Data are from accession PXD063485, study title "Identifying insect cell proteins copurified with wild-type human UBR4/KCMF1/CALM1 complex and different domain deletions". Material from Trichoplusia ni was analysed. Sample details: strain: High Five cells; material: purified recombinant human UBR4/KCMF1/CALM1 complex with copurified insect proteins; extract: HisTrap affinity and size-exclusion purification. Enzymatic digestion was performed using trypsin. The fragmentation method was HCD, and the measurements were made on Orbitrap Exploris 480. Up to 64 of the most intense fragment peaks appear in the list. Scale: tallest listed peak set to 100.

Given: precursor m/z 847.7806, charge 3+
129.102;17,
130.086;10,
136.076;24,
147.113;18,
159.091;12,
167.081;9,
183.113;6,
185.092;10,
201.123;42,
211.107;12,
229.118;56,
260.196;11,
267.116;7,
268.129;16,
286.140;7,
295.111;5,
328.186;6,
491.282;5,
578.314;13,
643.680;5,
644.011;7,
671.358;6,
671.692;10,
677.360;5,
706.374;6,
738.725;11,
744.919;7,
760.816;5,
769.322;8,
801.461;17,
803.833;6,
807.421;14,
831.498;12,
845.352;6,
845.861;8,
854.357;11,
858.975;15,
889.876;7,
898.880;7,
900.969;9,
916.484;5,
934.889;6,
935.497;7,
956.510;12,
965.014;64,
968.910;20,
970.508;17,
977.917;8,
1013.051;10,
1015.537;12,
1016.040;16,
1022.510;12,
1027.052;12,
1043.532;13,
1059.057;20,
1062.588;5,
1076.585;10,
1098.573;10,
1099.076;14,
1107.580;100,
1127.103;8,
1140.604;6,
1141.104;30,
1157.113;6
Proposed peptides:
- EVVPSTPDDLSTLLQDC(+57.02)RLVRK 99%
Formula: C108H185N31O37S | Matched intensity: 59% | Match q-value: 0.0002 | Protein: HECT-type E3 ubiquitin transferase (LOC113492745, A0A7E5VD20) | Residues: 708-729 | Protein's organism: Trichoplusia ni | Observed mass: 2540.320 Da | Residues whose order the peaks leave open: E1-V2, S11-D16, C17-R21
Peak labels: [(1107.58, "y19^2"), (965.01, "y16^2"), (229.12, "b2"), (201.12, "a2"), (1059.06, "y18^2"), (147.11, "y1"), (129.10, "y1-H2O"), (801.46, "y13^2"), (268.13, "internal PST-H2O"), (1016.04, "y17^2 iso1"), (858.98, "y14^2"), (1099.08, "y19-NH3^2"), (831.50, "y6"), (211.11, "b2-H2O"), (1015.54, "y17^2"), (956.51, "y16-NH3^2"), (738.73, "y19^3"), (130.09, "y1-NH3"), (185.09, "internal PS"), (1098.57, "y19-H2O^2"), (167.08, "internal PS-H2O"), (286.14, "internal PST"), (744.92, "y12^2"), (1157.11, "y20^2"), (328.19, "b3"), (916.48, "y15^2")]